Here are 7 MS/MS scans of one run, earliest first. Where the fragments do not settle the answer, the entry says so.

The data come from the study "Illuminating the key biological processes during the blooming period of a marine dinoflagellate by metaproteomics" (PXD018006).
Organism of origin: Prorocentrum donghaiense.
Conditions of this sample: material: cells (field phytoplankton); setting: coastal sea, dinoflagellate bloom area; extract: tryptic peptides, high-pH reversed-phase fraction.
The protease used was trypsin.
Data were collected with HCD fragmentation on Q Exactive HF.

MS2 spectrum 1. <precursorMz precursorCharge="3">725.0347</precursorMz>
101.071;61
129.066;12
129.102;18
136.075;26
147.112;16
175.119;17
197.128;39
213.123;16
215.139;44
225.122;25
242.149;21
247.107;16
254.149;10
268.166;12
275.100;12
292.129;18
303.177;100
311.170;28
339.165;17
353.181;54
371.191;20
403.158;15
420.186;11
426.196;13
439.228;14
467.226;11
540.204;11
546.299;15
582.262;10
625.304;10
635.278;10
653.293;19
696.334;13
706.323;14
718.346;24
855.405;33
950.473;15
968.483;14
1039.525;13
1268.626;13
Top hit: ELQYQQLSAAAIHGDKDQR picked at isotope +2
Certainty: 0.98
Theoretical neutral mass: 2170.0767 Da; Matched intensity: 61%; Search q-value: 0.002; Order not shown by the fragments: E1-Q3, Y4-L7, S8-A10, G14-D15, K16-D17
Fragment annotation: {"imm. Q": 101.071, "imm. Y": 136.075, "y1": 175.119, "a2": 215.139, "b2-H2O": 225.122, "int LQ": 242.149, "int QY": 292.129, "y2": 303.177, "b3-H2O": 353.181, "b3": 371.191, "int QYQ": 420.186, "y4": 546.299, "y6": 718.346, "y7": 855.405, "y8-H2O": 950.473, "y8": 968.483, "y9": 1039.525, "y12": 1268.626}

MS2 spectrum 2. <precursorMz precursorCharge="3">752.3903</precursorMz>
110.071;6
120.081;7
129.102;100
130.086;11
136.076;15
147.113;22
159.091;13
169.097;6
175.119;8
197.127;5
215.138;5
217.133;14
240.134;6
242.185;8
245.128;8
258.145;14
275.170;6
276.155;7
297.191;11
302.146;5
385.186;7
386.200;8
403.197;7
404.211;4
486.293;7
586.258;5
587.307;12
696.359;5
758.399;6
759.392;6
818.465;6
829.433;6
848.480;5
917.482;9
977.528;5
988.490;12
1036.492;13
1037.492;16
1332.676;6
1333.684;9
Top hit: LKEEYAWPAKPQDSYGLEK picked at isotope +3
Certainty: 0.90
Theoretical neutral mass: 2251.1161 Da; Matched intensity: 58%; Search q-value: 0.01; Order not shown by the fragments: L1-K2, E3-W7, P8-K10, P11-D13, S14-L17
Fragment annotation: {"y1-H2O": 129.102, "y1-NH3": 130.086, "imm. Y": 136.076, "y1": 147.113, "imm. W": 159.091, "b2": 242.185, "y2-H2O": 258.145, "y2": 276.155, "int PAK": 297.191, "y6": 696.359, "y9": 1036.492, "y9 isotope": 1037.492, "y12": 1332.676, "y12 isotope": 1333.684}

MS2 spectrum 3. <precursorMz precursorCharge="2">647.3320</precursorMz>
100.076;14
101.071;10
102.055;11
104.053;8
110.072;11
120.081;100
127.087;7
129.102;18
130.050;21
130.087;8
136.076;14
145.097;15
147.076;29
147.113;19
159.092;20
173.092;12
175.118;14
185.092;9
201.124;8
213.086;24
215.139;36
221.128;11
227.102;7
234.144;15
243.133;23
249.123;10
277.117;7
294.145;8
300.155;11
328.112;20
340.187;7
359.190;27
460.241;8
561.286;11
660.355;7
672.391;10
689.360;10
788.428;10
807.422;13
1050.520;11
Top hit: IEGWFVTTPDK picked at isotope +1
Certainty: 0.99
Theoretical neutral mass: 1291.6449 Da; Matched intensity: 57%; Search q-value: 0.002; Order not shown by the fragments: I1-E2, P9-D10
Fragment annotation: {"imm. E": 102.055, "imm. F": 120.081, "y1-H2O": 129.102, "y1-NH3": 130.087, "y1": 147.113, "imm. W": 159.092, "int PD-CO": 185.092, "int VT": 201.124, "int PD": 213.086, "a2": 215.139, "b2": 243.133, "b3": 300.155, "y3": 359.190, "y4": 460.241, "y5": 561.286, "y6": 660.355, "y7": 807.422, "y9": 1050.520}

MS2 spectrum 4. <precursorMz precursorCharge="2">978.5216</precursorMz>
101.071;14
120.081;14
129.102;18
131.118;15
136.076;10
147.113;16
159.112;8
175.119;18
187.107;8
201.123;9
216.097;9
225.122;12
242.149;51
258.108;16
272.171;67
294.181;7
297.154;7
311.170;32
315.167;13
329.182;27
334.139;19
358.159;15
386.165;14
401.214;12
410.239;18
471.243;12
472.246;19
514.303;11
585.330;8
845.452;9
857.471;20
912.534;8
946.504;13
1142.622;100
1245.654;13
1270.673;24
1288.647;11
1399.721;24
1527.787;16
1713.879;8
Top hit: IQSVQEQPVTSMILEPR picked at isotope +1
Certainty: 0.99
Theoretical neutral mass: 1954.0194 Da; Matched intensity: 72%; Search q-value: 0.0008; Order not shown by the fragments: I1-Q2, P8-V9, S11-I13
Fragment annotation: {"imm. Q": 101.071, "int SV-CO": 159.112, "y1": 175.119, "int SV": 187.107, "int VT": 201.123, "int QS": 216.097, "b2-NH3": 225.122, "b2": 242.149, "int QE": 258.108, "y2": 272.171, "int QSV-H2O": 297.154, "b3-H2O": 311.170, "int QSV": 315.167, "b3": 329.182, "int QEQ": 386.165, "y3": 401.214, "b4-H2O": 410.239, "y4": 514.303, "y7": 845.452, "y8": 946.504, "y10": 1142.622, "y11": 1270.673, "y12": 1399.721, "y13": 1527.787, "y15": 1713.879}

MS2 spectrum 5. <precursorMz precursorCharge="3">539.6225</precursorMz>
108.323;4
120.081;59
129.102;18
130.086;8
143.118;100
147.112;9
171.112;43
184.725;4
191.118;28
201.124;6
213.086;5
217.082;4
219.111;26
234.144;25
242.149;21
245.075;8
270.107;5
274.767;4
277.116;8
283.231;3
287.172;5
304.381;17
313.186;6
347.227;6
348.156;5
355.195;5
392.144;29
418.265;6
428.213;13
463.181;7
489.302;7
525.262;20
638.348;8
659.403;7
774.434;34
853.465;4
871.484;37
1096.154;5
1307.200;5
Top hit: GLAFEDIPN[Deamidated]GLAAISK
Certainty: 0.90
Theoretical neutral mass: 1615.8457 Da; Matched intensity: 88%; Order not shown by the fragments: G1-L2, F4-I7, G10-L11
Fragment annotation: {"imm. F": 120.081, "y1-H2O": 129.102, "y1-NH3": 130.086, "a2": 143.118, "y1": 147.112, "b2": 171.112, "int AF-CO": 191.118, "y4-NH3 2+": 201.124, "int PN[Deamidated]": 213.086, "int ED-CO": 217.082, "int AF": 219.111, "y2": 234.144, "b3": 242.149, "int ED": 245.075, "int PN[Deamidated]G": 270.107, "int FE": 277.116, "int GLAA": 313.186, "y3": 347.227, "int AFE": 348.156, "int FED": 392.144, "y4": 418.265, "int AFED": 463.181, "y5": 489.302, "int PN[Deamidated]GLAA": 525.262, "y7": 659.403, "y8": 774.434, "y9": 871.484}

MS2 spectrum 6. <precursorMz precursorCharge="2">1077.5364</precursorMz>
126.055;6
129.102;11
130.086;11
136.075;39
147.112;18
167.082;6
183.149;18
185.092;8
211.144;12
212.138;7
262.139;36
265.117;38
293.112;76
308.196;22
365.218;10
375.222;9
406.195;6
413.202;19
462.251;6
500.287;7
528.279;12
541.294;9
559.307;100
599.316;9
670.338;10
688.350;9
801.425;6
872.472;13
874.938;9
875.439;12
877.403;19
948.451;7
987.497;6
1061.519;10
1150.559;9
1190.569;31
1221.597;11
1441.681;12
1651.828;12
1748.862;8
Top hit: YELPPLGYAYDALEPSIDK
Certainty: 0.99
Theoretical neutral mass: 2153.0569 Da; Matched intensity: 87%; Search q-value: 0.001; Order not shown by the fragments: Y1-E2, P5-L6, G7-Y8
Fragment annotation: {"y1-H2O": 129.102, "y1-NH3": 130.086, "imm. Y": 136.075, "y1": 147.112, "int PS-H2O": 167.082, "int LP-CO": 183.149, "int PS": 185.092, "int LP": 211.144, "y2": 262.139, "a2": 265.117, "b2": 293.112, "int LPP": 308.196, "int PPLG": 365.218, "y3": 375.222, "b3": 406.195, "int PSID": 413.202, "y4": 462.251, "int PPLGY": 528.279, "y5-H2O": 541.294, "y5": 559.307, "int PPLGYA": 599.316, "y6-H2O": 670.338, "y6": 688.350, "y7": 801.425, "y8": 872.472, "y16 2+": 874.938, "y16 2+ isotope": 875.439, "y9": 987.497, "y10": 1150.559, "y11": 1221.597, "y13": 1441.681, "y15": 1651.828, "y16": 1748.862}

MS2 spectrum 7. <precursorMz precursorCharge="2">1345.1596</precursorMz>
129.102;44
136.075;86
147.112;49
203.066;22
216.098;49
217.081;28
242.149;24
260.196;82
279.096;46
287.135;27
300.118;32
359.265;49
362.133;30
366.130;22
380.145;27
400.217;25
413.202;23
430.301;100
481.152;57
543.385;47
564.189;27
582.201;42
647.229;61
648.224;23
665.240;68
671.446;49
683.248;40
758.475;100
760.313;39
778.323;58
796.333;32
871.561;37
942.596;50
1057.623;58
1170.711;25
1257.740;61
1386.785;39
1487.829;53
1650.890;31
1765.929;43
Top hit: SDYDTTLQDYSE[Methyl]SLDALSGAIAVLK
Certainty: 0.70
Other contenders: something else - 0.30
Fragment annotation: {"y1-H2O": 129.102, "imm. Y": 136.075, "y1": 147.112, "b2": 203.066, "int SGA": 216.098, "int DT": 217.081, "int LQ": 242.149, "y2": 260.196, "int DY": 279.096, "y3": 359.265, "int YDT-H2O": 362.133, "b3": 366.130, "int YDT": 380.145, "y4": 430.301, "b4": 481.152, "y5": 543.385, "b5-H2O": 564.189, "b5": 582.201, "b6-H2O": 665.240, "y7": 671.446, "b6": 683.248, "y8": 758.475, "b7-H2O": 778.323, "b7": 796.333, "y9": 871.561, "y10": 942.596, "y11": 1057.623, "y12": 1170.711, "y13": 1257.740, "y15": 1487.829, "y16": 1650.890, "y17": 1765.929}